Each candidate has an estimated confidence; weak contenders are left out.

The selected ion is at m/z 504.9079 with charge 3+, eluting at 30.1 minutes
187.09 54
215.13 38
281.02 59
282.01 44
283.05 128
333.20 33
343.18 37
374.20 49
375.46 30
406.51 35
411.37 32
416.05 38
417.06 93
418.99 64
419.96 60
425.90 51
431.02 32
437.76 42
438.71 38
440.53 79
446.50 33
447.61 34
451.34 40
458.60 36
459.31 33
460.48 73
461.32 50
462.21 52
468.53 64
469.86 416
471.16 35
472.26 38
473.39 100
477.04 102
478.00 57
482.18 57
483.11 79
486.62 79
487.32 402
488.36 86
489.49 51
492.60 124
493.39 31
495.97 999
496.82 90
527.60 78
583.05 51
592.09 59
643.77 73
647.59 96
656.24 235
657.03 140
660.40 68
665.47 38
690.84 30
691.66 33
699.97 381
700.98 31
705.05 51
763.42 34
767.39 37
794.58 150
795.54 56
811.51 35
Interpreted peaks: y13++ at 699.97
Sequence: ISDIYDGEGITSSR (60%); alternatively other (40%)
Precursor neutral mass: 1511.702 Da

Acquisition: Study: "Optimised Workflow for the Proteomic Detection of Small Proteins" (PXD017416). The origin of the sample is Bacillus subtilis subsp. subtilis str. 168. Enzyme used for proteolysis: trypsin. Precursor fragmentation: CID. MS2 resolution: low (0.5 m/z tolerance).